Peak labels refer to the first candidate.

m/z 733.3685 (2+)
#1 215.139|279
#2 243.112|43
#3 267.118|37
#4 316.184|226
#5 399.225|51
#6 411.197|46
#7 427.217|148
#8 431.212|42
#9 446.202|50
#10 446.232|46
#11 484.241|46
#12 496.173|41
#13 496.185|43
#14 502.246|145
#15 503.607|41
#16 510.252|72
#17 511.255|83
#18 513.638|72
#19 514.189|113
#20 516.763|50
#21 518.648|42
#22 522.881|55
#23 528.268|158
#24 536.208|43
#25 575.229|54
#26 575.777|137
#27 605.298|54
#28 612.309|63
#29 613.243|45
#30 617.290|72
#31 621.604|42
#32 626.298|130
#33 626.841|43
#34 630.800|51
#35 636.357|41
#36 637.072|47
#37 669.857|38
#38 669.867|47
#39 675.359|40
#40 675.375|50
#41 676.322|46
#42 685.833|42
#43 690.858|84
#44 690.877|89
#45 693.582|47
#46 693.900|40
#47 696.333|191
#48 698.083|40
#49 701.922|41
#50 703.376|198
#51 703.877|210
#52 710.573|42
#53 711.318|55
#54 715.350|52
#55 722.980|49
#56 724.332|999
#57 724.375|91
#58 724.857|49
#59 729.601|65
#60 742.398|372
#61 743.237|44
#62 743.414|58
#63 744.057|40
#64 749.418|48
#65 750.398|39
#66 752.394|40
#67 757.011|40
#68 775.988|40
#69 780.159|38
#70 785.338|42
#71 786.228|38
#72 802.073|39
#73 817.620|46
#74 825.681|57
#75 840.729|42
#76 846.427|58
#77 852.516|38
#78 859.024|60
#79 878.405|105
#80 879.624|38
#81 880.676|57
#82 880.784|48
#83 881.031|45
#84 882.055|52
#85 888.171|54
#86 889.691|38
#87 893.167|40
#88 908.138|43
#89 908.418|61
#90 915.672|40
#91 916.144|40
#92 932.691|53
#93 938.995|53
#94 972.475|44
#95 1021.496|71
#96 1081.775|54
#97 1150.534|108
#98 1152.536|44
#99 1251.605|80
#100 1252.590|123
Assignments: 215.139: y2, 316.184: y3, 742.398: y7, 514.189: b5, 724.332: b7, 411.197: b8(2+), 908.418: b9, 1021.496: b10, 511.255: b10(2+), 1150.534: b11, 575.777: b11(2+), 1251.605: b12, 626.298: b12(2+), 427.217: y4-H2O, 724.375: y7-H2O, 496.173: b5-H2O, 502.246: b10-H2O(2+), 617.290: b12-H2O(2+), 696.333: a7, 724.857: parent-NH3(2+), 431.212: int SLET, 528.268: int PSLET
Proposed peptide: SHSDSPLPSLETPV (confidence 90%)
PTMs: none; Monoisotopic mass: 1464.7096 Da; Precursor error: +8.7 ppm; Share of listed intensity explained: 46%; Order not shown by the fragments: S1-S5, P6-L7, P13-V14

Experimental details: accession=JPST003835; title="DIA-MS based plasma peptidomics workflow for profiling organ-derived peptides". The sample was prepared from Mus musculus. The sample: material: pancreas; extract: endogenous peptide extract. There was no protease digestion in this experiment. Run on timsTOF HT.